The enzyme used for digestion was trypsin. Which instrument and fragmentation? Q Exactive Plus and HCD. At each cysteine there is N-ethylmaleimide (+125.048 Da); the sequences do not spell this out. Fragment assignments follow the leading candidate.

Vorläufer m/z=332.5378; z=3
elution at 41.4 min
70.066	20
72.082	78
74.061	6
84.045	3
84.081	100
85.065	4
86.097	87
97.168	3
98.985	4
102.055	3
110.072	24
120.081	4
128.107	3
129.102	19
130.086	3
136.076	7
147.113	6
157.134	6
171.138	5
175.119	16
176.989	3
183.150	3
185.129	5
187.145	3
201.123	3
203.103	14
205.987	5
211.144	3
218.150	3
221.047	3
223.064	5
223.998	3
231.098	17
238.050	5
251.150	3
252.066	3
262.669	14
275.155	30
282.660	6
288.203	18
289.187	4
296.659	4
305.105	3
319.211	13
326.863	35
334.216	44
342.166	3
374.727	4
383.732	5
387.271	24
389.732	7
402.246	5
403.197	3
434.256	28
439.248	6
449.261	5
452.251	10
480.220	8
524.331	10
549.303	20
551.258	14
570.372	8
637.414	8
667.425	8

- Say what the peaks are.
  immonium V (72.082), immonium T (74.061), immonium E-H2O (84.045), immonium K-NH3 (84.081), immonium L/I (86.097), immonium E (102.055), immonium H (110.072), y1 (175.119), internal TE-CO (203.103), internal TE (231.098), internal LH (251.150), y4^2 (262.669), y2 (288.203), b5-NH3^2 (296.659), y5^2 (319.211), precursor-NH3^3 (326.863), b3-NH3 (342.166), y6-H2O^2 (374.727), y6^2 (383.732), y3 (387.271), b7-H2O^2 (402.246), y7^2 (434.256), y4 (524.331), y5 (637.414)

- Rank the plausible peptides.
  KTELHVLR (confidence 0.99)